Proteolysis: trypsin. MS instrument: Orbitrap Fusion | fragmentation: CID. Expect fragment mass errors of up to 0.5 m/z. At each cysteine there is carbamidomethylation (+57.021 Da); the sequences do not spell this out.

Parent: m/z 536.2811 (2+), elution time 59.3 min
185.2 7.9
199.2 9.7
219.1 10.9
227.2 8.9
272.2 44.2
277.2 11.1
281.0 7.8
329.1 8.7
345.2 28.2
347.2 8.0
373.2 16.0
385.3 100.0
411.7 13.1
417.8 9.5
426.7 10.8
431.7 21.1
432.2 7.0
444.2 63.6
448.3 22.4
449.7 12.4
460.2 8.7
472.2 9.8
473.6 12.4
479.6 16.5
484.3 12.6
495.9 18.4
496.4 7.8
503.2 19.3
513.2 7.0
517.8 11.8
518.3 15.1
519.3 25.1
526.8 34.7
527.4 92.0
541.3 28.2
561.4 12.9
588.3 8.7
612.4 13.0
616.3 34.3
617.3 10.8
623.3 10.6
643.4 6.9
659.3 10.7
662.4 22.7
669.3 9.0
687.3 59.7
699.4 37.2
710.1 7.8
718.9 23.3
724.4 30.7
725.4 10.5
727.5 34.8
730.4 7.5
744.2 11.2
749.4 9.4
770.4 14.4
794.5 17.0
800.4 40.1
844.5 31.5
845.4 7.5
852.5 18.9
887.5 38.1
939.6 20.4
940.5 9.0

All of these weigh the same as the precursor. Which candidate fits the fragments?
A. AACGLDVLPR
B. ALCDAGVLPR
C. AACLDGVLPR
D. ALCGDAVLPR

(B)

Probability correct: 0.99
Interpreted peaks: 272.2 -> y2, 385.3 -> y3, 484.3 -> y4, 541.3 -> y5, 612.4 -> y6, 727.5 -> y7, 887.5 -> y8, 444.2 -> y8++, 185.2 -> b2, 345.2 -> b3, 460.2 -> b4, 588.3 -> b6, 687.3 -> b7, 800.4 -> b8, 513.2 -> b5-H2O, 669.3 -> b7-H2O, 432.2 -> a4, 527.4 -> prec-H2O++